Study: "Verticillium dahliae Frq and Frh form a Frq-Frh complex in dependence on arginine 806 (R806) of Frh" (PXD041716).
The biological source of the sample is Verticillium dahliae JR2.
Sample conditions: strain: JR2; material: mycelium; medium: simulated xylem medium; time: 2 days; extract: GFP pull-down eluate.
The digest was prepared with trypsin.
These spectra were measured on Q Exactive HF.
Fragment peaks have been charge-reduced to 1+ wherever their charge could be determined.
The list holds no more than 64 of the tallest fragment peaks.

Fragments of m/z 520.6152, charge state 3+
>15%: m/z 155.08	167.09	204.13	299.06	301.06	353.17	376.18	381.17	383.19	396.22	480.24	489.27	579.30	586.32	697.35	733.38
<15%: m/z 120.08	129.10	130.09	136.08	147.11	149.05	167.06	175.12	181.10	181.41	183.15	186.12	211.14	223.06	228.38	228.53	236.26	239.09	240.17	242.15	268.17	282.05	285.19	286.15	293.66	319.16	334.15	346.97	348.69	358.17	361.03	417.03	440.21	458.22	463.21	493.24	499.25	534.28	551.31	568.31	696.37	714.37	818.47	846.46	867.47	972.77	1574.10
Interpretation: [+57.0215]-HWVVPGLQPLGDGK
Probability correct: 0.65
Alternatives: H[+57.0215]WVVPGLQPLGDGK [0.10]; none of these [0.25]
Precursor neutral mass: 1558.824 Da
Ions assigned (best match): 147.11 [y1], 204.13 [y2], 319.16 [y3], 376.18 [y4], 489.27 [y5], 586.32 [y6], 293.66 [y6^2], 714.37 [y7], 381.17 [b2], 480.24 [b3], 579.30 [b4], 733.38 [b6], 846.46 [b7], 129.10 [y1-H2O], 130.09 [y1-NH3], 186.12 [y2-H2O], 358.17 [y4-H2O], 568.31 [y6-H2O], 696.37 [y7-H2O], 697.35 [y7-NH3], 348.69 [y7-H2O^2], 167.09 [a1], 353.17 [a2], 551.31 [a4], 818.47 [a7], 155.08 [internal PG], 183.15 [internal PL-CO], 211.14 [internal PL], 242.15 [internal LQ], 268.17 [internal PGL], 383.19 [internal PLGD], 396.22 [internal PGLQ], 440.21 [internal PLGDG]